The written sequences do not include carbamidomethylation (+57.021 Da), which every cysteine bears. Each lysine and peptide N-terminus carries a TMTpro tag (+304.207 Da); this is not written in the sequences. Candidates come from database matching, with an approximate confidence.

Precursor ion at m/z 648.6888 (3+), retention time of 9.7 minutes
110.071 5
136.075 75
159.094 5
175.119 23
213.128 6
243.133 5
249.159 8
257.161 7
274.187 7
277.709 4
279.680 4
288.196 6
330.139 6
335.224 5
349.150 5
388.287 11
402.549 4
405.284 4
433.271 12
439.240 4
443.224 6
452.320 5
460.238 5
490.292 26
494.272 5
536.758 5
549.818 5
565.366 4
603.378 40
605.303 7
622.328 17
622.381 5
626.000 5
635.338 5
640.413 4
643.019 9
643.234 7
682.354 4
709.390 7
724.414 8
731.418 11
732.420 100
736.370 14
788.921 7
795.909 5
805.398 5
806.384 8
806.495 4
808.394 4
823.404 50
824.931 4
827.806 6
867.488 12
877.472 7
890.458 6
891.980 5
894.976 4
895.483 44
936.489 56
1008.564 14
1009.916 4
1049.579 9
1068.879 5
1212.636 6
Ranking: {"QGIEYILSNQGYVR": "near certain"}
PTMs: only the fixed ones; Mass error: +0.4 ppm; Bonds covered: 12 of 13; Source protein: Inverted formin-2 (INF2, Q27J81); Protein positions: 113-126; Protein's organism: Homo sapiens; Measured neutral mass: 1943.045 Da; Stretches of unproven order: G11-Y12
Ion assignments: 732.420 is b4; 136.075 is imm Y; 936.489 is y8; 823.404 is y7; 895.483 is b5; 603.378 is b3; 490.292 is b2; 175.119 is y1; 622.328 is y5; 736.370 is y6; 1008.564 is b6; 433.271 is b1; 867.488 is a5; 643.019 is parent-NH3 3+; 1049.579 is y9; 806.384 is y7-NH3; 257.161 is y2-NH3; 877.472 is b5-H2O; 605.303 is y5-NH3; 274.187 is y2; 443.224 is LSNQ internal; 330.139 is SNQ internal; 1212.636 is y10; 805.398 is y7-H2O; 460.238 is y8-NH3 2+; 349.150 is QGY internal; 243.133 is IE internal; 494.272 is y4

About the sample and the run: The biological material was derived from Homo sapiens. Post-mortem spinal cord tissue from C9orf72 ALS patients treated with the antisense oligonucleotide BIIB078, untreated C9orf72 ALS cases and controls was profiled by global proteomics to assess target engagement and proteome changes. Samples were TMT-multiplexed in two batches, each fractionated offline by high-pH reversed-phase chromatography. Sample conditions: run type: fraction series; material: spinal cord tissue; extract: high-pH reversed-phase peptide fraction; fraction: 05. Proteins were proteolysed with trypsin. MS/MS on Orbitrap Astral, fragmentation by HCD.